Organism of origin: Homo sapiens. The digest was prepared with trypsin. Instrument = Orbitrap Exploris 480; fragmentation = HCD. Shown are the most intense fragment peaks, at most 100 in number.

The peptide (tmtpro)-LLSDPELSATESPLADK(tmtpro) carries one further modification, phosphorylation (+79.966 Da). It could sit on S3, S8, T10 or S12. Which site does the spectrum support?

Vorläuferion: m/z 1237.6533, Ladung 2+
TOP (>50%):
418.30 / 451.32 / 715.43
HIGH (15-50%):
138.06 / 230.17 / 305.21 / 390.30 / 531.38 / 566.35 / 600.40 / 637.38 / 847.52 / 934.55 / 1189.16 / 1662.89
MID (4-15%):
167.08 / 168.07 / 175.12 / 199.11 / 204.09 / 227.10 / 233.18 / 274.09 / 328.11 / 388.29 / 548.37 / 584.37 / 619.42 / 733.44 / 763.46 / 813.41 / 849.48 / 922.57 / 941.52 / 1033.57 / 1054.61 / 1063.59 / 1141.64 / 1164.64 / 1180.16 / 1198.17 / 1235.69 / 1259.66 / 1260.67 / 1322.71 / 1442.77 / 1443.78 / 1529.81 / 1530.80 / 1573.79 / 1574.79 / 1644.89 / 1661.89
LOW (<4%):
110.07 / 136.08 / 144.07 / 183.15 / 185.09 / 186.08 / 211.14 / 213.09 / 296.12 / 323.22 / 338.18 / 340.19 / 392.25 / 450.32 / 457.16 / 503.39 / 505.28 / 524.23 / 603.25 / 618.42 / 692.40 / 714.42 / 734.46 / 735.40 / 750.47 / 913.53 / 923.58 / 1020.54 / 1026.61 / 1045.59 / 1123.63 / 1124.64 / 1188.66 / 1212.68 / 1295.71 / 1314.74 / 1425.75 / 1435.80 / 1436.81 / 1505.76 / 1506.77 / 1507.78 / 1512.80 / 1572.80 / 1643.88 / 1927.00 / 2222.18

So it is S3: (tmtpro)-LLS(ph)DPELSATESPLADK(tmtpro). Take b4 at 813.41, y10 at 1322.71 and y13 at 1661.89: this evidence fits S3 and not S8. Agreement with y8 at 1164.64, y10 at 1322.71 and y13 at 1661.89 is found for S3 but not for T10. Looking at y6 at 934.55, y8 at 1164.64 and y13 at 1661.89, the match is with S3, not with S12.

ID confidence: very strong
Fragment ions: internal SP-H2O = 167.08, internal PL-CO = 183.15, internal SP = 185.09, internal PE-CO = 199.11, internal PL = 211.14, internal DP = 213.09, internal PE = 227.10, whole tag = 305.21, internal PEL = 340.19, a1 = 390.30, b1 = 418.30, y1 = 451.32, a2 = 503.39, b2 = 531.38, y2 = 566.35, b3-H3PO4 = 600.40, y3 = 637.38, b4-H3PO4 = 715.43, y4-NH3 = 733.44, y4 = 750.47, b4 = 813.41, y5 = 847.52, y6 = 934.55, b6-H3PO4 = 941.52, y7-H2O = 1045.59, b7-H3PO4 = 1054.61, y7 = 1063.59, b8-H3PO4 = 1141.64, y8 = 1164.64, parent-H3PO4++ = 1188.66, b9-H3PO4 = 1212.68, y9 = 1235.69, y10 = 1322.71, y11 = 1435.80, y11 isotope = 1436.81, b11-H3PO4 = 1442.77, b11-H3PO4 isotope = 1443.78, b12-H3PO4 = 1529.81, b12-H3PO4 isotope = 1530.80, y13-H2O = 1643.88, y13 = 1661.89, y13 isotope = 1662.89